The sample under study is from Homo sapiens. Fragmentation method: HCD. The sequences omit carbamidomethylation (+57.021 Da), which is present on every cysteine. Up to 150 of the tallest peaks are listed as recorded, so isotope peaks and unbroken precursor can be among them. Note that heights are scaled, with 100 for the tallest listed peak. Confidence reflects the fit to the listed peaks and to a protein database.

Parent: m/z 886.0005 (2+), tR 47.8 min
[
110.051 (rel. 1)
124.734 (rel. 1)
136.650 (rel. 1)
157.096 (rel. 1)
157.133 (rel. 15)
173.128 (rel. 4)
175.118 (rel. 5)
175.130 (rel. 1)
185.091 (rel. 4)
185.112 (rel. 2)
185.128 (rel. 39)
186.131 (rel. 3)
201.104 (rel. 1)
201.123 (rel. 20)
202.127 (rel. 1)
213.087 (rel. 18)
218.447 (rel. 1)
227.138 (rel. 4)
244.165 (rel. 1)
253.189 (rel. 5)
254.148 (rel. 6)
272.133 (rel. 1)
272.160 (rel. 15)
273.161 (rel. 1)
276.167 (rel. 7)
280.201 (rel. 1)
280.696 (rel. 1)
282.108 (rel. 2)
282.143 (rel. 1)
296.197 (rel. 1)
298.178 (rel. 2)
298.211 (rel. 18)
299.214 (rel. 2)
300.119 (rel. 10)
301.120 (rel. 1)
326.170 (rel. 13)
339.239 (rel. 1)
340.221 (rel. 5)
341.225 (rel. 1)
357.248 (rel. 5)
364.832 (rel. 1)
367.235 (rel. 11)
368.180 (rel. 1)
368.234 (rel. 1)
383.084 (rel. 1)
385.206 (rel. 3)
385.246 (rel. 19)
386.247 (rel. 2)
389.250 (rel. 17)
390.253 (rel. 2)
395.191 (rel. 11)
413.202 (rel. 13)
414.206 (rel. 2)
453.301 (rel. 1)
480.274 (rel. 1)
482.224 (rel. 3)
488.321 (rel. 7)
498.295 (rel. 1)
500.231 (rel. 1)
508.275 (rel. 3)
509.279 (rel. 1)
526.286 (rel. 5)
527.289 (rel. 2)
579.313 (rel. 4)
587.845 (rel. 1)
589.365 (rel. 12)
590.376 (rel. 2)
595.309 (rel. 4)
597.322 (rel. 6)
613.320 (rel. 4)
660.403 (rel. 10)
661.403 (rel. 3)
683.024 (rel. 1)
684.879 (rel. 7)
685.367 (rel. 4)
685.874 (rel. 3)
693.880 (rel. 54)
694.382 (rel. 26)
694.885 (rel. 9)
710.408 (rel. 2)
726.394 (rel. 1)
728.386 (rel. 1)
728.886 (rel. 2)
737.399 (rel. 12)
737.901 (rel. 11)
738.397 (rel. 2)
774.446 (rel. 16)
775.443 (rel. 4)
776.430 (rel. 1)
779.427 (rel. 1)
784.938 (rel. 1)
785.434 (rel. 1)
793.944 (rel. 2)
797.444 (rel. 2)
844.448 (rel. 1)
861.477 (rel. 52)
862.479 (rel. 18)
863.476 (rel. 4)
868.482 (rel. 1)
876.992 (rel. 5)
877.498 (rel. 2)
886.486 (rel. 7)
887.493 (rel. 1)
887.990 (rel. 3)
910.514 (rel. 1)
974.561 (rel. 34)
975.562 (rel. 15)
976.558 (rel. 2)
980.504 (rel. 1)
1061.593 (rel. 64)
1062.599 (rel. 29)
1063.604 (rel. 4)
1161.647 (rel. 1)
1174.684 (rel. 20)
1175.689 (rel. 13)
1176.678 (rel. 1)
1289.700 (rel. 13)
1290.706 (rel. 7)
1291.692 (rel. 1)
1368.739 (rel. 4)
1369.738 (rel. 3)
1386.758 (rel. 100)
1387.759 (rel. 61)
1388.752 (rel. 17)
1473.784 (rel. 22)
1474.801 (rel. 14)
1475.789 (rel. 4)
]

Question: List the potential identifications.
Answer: LALSPDLSLSNATVLTR - almost certain, 99%

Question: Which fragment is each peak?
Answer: 1386.758 = y13 | 1061.593 = y10 | 1387.759 = y13 isotope | 693.880 = y13++ | 861.477 = y8 | 185.128 = b2 | 974.561 = y9 | 1062.599 = y10 isotope | 694.382 = y13++ isotope | 1473.784 = y14 | 1174.684 = y11 | 201.123 = LS internal | 385.246 = b4 | 862.479 = y8 isotope | 213.087 = PD internal | 298.211 = b3 | 389.250 = y3 | 1388.752 = y13 2nd isotope | 774.446 = y7 | 272.160 = ALS internal | 975.562 = y9 isotope | 157.133 = a2 | 1289.700 = y12 | 326.170 = PDL internal | 413.202 = LSPD internal | 1175.689 = y11 isotope | 589.365 = y5 | 737.399 = y14++ | 737.901 = y14++ isotope | 367.235 = b4-H2O | 660.403 = y6 | 300.119 = SPD internal | 694.885 = y13++ 2nd isotope | 276.167 = y2 | 684.879 = y13-H2O++ | 1290.706 = y12 isotope | 488.321 = y4 | 597.322 = b6 | 254.148 = ALS-H2O internal | 876.992 = precursor-H2O++ | 175.118 = y1 | 357.248 = a4 | 526.286 = PDLSL internal | 185.091 = SP internal | 579.313 = b6-H2O | 1063.604 = y10 2nd isotope | 613.320 = PDLSLS internal | 685.367 = y13-NH3++ | 173.128 = LS-CO internal | 1368.739 = y13-H2O | 775.443 = y7 isotope | 863.476 = y8 2nd isotope | 685.874 = y13-NH3++ isotope | 661.403 = y6 isotope | 186.131 = b2 isotope | 1369.738 = y13-H2O isotope | 386.247 = b4 isotope | 298.178 = LSP internal | 299.214 = b3 isotope | 710.408 = b7 | 877.498 = precursor-H2O++ isotope | 527.289 = PDLSL internal isotope | 282.108 = SPD-H2O internal | 414.206 = LSPD internal isotope | 728.886 = y14-NH3++ | 738.397 = y14++ 2nd isotope | 390.253 = y3 isotope | 793.944 = y15++ | 797.444 = b8 | 976.558 = y9 2nd isotope | 910.514 = b9 | 784.938 = y15-H2O++ | 785.434 = y15-H2O++ isotope | 779.427 = b8-H2O | 844.448 = y8-NH3 | 273.161 = ALS internal isotope | 301.120 = SPD internal isotope | 157.096 = SP-CO internal | 587.845 = y11++ | 728.386 = y14-H2O++ | 202.127 = LS internal isotope | 280.201 = b3-H2O

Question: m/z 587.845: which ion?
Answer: That's y11++ at m/z 587.845, in other words the last 11 residues (LSLSNATVLTR), charge 2+.

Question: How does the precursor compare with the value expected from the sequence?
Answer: By calculation the m/z is 886.0016, which means an error of -1.3 ppm.

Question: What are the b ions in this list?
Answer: b2, b3, b4, b6, b7, b8 and b9.

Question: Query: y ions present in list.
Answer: y1, y2, y3, y4, y5, y6, y7, y8, y9, y10, y11, y12, y13, y14 and y15.